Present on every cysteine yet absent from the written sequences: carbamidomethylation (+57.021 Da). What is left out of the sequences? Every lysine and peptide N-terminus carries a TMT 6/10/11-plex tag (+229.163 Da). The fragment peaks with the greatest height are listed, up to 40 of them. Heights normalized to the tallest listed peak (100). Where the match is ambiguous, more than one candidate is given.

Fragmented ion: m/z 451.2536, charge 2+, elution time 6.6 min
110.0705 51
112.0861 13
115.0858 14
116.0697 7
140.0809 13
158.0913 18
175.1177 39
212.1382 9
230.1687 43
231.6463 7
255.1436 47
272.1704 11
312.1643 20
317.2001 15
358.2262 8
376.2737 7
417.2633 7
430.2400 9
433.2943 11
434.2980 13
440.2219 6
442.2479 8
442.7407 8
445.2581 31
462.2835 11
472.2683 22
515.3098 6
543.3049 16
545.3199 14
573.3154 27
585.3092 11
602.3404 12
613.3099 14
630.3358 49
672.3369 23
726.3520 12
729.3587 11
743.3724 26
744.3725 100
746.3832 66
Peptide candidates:
1. AGSQGPR | probable, 95%
Chemical formula: C34[13C]4H65N12[15N]O12
Theoretical neutral mass: 900.4980 Da
Precursor error: -6.0 ppm
Explained intensity: 45%
Assignments:
110.0705 51 ?
112.0861 13 Imm-R-NH3
115.0858 14 ?
116.0697 7 ?
140.0809 13 ?
158.0913 18 y1-NH3
175.1177 39 y1
212.1382 9 ?
230.1687 43 tag ion
231.6463 7 ?
255.1436 47 y2-NH3
272.1704 11 y2
312.1643 20 y3-NH3
317.2001 15 ?
358.2262 8 b2
376.2737 7 ?
417.2633 7 a3
430.2400 9 ?
433.2943 11 ?
434.2980 13 ?
440.2219 6 y4-NH3
442.2479 8 parent-H2O²⁺
442.7407 8 parent-NH3²⁺
445.2581 31 b3
462.2835 11 ?
472.2683 22 ?
515.3098 6 ?
543.3049 16 ?
545.3199 14 a4
573.3154 27 b4
585.3092 11 ?
602.3404 12 a5
613.3099 14 b5-NH3
630.3358 49 b5
672.3369 23 ?
726.3520 12 ?
729.3587 11 ?
743.3724 26 ?
744.3725 100 ?
746.3832 66 ?

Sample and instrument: The digestion used trypsin. Peptides were fragmented with HCD.